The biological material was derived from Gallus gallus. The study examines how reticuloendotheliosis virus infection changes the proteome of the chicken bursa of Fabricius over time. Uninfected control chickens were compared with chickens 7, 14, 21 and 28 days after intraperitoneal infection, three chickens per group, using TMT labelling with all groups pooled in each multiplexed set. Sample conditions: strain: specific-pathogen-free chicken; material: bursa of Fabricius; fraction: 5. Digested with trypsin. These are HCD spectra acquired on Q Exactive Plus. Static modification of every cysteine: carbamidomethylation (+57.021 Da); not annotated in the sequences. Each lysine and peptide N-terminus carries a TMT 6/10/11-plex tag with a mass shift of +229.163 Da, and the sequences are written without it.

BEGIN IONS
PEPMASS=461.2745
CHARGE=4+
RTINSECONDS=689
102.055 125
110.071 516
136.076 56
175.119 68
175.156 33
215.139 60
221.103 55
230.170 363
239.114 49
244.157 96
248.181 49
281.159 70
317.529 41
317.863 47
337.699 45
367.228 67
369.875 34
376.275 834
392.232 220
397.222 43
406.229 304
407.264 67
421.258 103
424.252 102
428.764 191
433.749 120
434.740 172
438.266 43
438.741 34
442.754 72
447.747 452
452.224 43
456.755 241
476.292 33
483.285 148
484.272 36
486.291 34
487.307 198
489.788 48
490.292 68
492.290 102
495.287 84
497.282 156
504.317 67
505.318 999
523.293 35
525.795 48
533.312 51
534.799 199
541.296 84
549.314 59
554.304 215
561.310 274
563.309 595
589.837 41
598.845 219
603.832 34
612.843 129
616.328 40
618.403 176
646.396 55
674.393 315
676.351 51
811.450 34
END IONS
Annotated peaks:
m/z 376.275: y1 +K
m/z 505.318: y2 +E
m/z 618.403: y3 +I
m/z 424.252: b2 +GH
m/z 561.310: b3 +H
m/z 281.159: b3²⁺
m/z 674.393: b4 +L
m/z 337.699: b4²⁺
m/z 811.450: b5 +H
m/z 406.229: b5²⁺
m/z 456.755: b6²⁺ +T
m/z 534.799: b8²⁺ +VG
m/z 563.309: b9²⁺ +G
m/z 612.843: b10²⁺ +V
m/z 487.307: y2-H2O
m/z 244.157: y2-H2O²⁺
m/z 397.222: b5-H2O²⁺
m/z 447.747: b6-H2O²⁺
m/z 497.282: b7-H2O²⁺
m/z 525.795: b8-H2O²⁺
m/z 554.304: b9-H2O²⁺
m/z 603.832: b10-H2O²⁺
m/z 533.312: a3
m/z 646.396: a4
m/z 221.103: internal HT-H2O
m/z 239.114: internal HT
m/z 102.055: imm(E)
m/z 110.071: imm(H)
m/z 230.170: whole tag
Best match: GHHLHTVGGVIEK (almost certain, 98%)
Elemental formula: C77[13C]8H138N22[15N]2O21
Explained intensity: 72%
Bonds covered: 10 of 12
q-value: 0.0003
From protein: RELT-like protein 1 (RELL1, Q5F3A4)
Residues whose order the peaks leave open: G1-H2, V7-G8